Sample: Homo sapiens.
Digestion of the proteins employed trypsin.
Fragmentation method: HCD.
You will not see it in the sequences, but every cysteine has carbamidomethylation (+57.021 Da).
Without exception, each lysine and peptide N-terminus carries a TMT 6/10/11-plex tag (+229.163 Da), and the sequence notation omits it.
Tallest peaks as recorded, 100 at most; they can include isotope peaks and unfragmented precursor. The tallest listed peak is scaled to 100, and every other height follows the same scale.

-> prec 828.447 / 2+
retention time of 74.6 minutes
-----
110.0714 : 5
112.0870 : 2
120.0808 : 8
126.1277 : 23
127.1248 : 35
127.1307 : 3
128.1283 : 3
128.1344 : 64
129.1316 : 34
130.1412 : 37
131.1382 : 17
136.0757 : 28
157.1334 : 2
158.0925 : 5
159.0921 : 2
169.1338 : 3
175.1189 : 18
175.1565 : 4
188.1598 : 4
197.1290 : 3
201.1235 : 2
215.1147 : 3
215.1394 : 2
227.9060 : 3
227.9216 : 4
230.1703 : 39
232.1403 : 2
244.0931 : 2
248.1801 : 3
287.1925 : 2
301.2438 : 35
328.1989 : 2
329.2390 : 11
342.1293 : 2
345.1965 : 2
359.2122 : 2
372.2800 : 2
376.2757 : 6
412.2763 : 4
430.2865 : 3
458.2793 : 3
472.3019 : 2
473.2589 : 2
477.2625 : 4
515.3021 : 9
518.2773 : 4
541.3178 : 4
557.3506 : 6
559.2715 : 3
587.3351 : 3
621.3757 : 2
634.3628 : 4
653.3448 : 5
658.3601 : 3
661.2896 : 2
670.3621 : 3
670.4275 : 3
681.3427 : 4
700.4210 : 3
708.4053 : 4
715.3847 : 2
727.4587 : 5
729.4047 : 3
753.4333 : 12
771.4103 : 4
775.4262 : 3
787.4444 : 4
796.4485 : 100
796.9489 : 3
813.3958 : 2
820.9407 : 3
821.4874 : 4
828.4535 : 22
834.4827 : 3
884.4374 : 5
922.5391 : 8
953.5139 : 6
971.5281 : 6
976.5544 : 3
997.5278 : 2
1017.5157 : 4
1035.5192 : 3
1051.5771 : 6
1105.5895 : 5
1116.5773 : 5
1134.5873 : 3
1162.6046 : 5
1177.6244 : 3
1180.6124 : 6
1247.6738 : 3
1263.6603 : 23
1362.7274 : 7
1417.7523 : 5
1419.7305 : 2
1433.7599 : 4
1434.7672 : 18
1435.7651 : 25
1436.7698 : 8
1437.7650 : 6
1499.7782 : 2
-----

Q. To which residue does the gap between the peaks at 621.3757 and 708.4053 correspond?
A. The gap is 87.0296, which matches serine (S), residue mass 87.0320.

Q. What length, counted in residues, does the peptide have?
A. 12 residues long.

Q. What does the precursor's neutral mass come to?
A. A neutral mass of 1654.879 Da follows from (m/z − 1.00728) × 2.

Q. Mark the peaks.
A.
- imm R-NH3, 112.09
- tag reporter, 126.13
- tag reporter, 127.12
- tag reporter, 127.13
- tag reporter, 128.13
- tag reporter, 128.13
- tag reporter, 129.13
- tag reporter, 130.14
- tag reporter, 131.14
- imm Y, 136.08
- y1-NH3, 158.09
- y1, 175.12
- y2-NH3, 215.11
- whole tag, 230.17
- y2, 232.14
- a1, 301.24
- y3-NH3, 328.20
- b1, 329.24
- b2-CH4SO, 412.28
- b3-CH4SO, 541.32
- y5, 621.38
- b4-CH4SO, 670.36
- y6, 708.41
- b5-CH4SO, 771.41
- precursor-CH4SO^2, 796.45
- precursor-CH4SO^2 isotope, 796.95
- y7, 821.49
- y8, 922.54
- b7-CH4SO, 971.53
- b7-H2O, 1017.52
- b7, 1035.52
- y9, 1051.58
- b8-CH4SO, 1134.59
- y10-H2O, 1162.60
- y10, 1180.61
- b9-CH4SO, 1247.67
- y11-CH4SO, 1263.66

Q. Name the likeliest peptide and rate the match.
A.
1) VM(ox)EETLSYLLGR - 0.99

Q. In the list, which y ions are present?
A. y1, y2, y5, y6, y7, y8, y9 and y10.